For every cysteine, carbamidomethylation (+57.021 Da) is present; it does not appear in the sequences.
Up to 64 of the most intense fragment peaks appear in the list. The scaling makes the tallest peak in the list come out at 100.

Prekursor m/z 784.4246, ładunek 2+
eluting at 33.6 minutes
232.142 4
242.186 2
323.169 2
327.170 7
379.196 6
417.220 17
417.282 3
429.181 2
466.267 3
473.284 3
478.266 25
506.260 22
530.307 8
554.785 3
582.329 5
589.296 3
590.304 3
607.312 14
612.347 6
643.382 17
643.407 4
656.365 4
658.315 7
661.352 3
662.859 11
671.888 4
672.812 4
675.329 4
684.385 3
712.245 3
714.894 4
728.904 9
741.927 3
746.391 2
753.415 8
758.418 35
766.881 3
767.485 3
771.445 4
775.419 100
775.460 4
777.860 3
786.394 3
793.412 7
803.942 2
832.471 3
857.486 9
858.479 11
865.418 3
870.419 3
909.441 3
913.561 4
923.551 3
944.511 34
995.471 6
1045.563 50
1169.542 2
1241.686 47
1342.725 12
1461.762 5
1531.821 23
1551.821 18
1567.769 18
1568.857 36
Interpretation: QPTPVTSVDLLGQGR
Probability correct: 99%
Modified residues: none
Precursor mass error: -1.2 ppm
Intensity explained: 59%
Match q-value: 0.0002
Protein match: Phosphoribosylformylglycinamidine synthase (purL, Q8XA46)
Taxon: Escherichia coli
Fragment assignments:
232.142 4 "y2"
242.186 2 "unassigned"
323.169 2 "unassigned"
327.170 7 "b3"
379.196 6 "unassigned"
417.220 17 "y4"
417.282 3 "unassigned"
429.181 2 "unassigned"
466.267 3 "unassigned"
473.284 3 "unassigned"
478.266 25 "unassigned"
506.260 22 "b5-NH3"
530.307 8 "y5"
554.785 3 "unassigned"
582.329 5 "unassigned"
589.296 3 "unassigned"
590.304 3 "unassigned"
607.312 14 "b6-NH3"
612.347 6 "y12-H2O^2+"
643.382 17 "y6"
643.407 4 "unassigned"
656.365 4 "unassigned"
658.315 7 "unassigned"
661.352 3 "unassigned"
662.859 11 "y13-H2O^2+"
671.888 4 "unassigned"
672.812 4 "unassigned"
675.329 4 "unassigned"
684.385 3 "unassigned"
712.245 3 "unassigned"
714.894 4 "unassigned"
728.904 9 "unassigned"
741.927 3 "unassigned"
746.391 2 "unassigned"
753.415 8 "unassigned"
758.418 35 "y7"
766.881 3 "unassigned"
767.485 3 "unassigned"
771.445 4 "unassigned"
775.419 100 "precursor-H2O^2+"
775.460 4 "unassigned"
777.860 3 "unassigned"
786.394 3 "unassigned"
793.412 7 "b8-NH3"
803.942 2 "unassigned"
832.471 3 "unassigned"
857.486 9 "y8"
858.479 11 "unassigned"
865.418 3 "unassigned"
870.419 3 "unassigned"
909.441 3 "unassigned"
913.561 4 "unassigned"
923.551 3 "unassigned"
944.511 34 "y9"
995.471 6 "unassigned"
1045.563 50 "y10"
1169.542 2 "unassigned"
1241.686 47 "y12"
1342.725 12 "y13"
1461.762 5 "unassigned"
1531.821 23 "unassigned"
1551.821 18 "unassigned"
1567.769 18 "unassigned"
1568.857 36 "unassigned"

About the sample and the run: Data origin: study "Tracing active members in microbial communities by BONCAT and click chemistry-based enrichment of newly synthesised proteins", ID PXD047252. The study's record names Saccharomyces cerevisiae and Escherichia coli str. K-12 substr. W3110. The study develops a workflow to enrich newly synthesised proteins labelled by BONCAT (azidohomoalanine) using click chemistry and streptavidin affinity capture for metaproteomics. It was tested on a mixture of AHA-labelled E. coli shifted from glucose to lactose and unlabelled yeast. It was then applied to a laboratory biogas reactor community shifted from glucose to ethanol. Digested with trypsin. The peptides were measured on Bruker Daltonics timsTOF series.